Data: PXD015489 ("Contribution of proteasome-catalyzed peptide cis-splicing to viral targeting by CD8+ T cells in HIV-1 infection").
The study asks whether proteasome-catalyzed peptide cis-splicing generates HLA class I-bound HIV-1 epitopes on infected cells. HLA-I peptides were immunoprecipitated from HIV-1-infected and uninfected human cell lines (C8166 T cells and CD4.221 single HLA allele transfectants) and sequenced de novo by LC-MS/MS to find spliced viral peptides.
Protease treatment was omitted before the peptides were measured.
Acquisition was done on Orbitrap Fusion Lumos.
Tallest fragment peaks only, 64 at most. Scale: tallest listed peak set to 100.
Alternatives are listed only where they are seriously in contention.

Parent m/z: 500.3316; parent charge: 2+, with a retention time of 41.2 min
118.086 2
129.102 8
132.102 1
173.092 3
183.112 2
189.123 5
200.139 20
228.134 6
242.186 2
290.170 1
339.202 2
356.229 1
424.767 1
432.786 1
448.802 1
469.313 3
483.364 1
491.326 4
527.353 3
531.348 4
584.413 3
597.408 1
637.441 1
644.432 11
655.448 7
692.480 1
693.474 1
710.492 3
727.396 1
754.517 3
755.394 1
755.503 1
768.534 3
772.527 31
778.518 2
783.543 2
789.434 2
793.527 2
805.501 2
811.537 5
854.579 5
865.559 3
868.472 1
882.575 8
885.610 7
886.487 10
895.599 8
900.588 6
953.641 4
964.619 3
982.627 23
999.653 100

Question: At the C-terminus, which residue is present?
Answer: The residue is valine (V).

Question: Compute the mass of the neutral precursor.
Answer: Result 998.649 Da; calc: (m/z − 1.00728) × 2.

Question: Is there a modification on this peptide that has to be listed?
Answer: None to report.

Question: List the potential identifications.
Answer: NLKLKLTAV 99%

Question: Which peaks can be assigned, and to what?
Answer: 999.653 precursor; 772.527 y7; 200.139 a2; 644.432 y6; 882.575 b8; 885.610 y8; 228.134 b2; 811.537 b7; 854.579 a8; 189.123 y2; 531.348 y5; 491.326 precursor-H2O++; 469.313 b4; 710.492 b6; 754.517 y7-H2O; 118.086 y1; 793.527 b7-H2O; 339.202 b3-NH3; 783.543 a7; 692.480 b6-H2O; 356.229 b3; 483.364 LKLK internal; 597.408 b5; 432.786 b8-H2O++; 290.170 y3; 755.503 y7-NH3

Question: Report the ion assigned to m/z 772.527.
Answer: The ion y7 accounts for m/z 772.527: the last 7 residues (KLKLTAV), charge 1+.

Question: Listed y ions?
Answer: y1, y2, y3, y5, y6, y7 and y8.

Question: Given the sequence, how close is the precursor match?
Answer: From the calculated m/z, 500.3317, an error of -0.2 ppm follows.